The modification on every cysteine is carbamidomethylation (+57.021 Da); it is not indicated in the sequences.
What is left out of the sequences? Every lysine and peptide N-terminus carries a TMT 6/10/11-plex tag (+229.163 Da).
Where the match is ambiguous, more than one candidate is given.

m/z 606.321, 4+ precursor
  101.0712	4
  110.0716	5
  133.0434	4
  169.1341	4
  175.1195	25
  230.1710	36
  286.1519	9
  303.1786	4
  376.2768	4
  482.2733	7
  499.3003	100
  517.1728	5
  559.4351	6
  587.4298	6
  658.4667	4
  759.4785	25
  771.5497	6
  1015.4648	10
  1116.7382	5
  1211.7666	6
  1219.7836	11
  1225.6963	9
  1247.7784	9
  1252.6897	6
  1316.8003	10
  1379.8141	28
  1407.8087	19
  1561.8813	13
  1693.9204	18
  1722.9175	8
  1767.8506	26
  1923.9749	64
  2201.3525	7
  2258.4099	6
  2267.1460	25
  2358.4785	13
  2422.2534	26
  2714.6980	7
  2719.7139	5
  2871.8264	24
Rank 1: KGDKMCPGCSDPVQR
P(correct): 99%
Mods: only the fixed ones; Molecular formula: C92[13C]12H175N26[15N]3O30S3; Theoretical neutral mass: 2421.2535 Da; Explained intensity: 68%; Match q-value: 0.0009; Source protein: E3 ubiquitin-protein ligase Hakai (CBLL1, Q75N03); Position in protein: 140-154; Neutral mass: 2421.255 Da; Stretches of unproven order: G2-D3, P7-G8, C9-D11, P12-V13
Marked peaks:
  175.12 y1
  303.18 y2
  499.30 y4
  1015.46 y9
  587.43 b1
  759.48 b3
  1116.74 b4
  1247.78 b5
  1407.81 b6
  1561.88 b8
  1923.97 b11
  286.15 y2-17
  482.27 y4-17
  559.44 a1
  1219.78 a5
  1379.81 a6
  2422.25 precursor
  517.17 internal PGCSD
  101.07 imm. Q
  133.04 imm. C(cam)
  230.17 cleaved tag

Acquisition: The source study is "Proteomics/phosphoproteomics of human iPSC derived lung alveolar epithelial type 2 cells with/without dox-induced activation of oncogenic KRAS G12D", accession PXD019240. Organism: Homo sapiens. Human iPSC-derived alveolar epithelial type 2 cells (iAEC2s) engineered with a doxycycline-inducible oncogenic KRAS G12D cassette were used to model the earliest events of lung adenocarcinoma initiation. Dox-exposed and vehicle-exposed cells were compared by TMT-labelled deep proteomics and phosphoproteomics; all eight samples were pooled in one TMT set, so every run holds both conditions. Sample conditions: strain: iPSC line with NKX2-1 GFP and SFTPC tdTomato reporters; material: iPSC-derived alveolar epithelial type 2 cells; genotype: doxycycline-inducible KRAS G12D in AAVS1; extract: whole proteome; tmt mix: doxycycline vs vehicle. Enzyme used for proteolysis: trypsin. The measurements were made on Q Exactive HF-X. These are deconvoluted peaks, so an ion of higher charge, the precursor included, can appear at its 1+ m/z.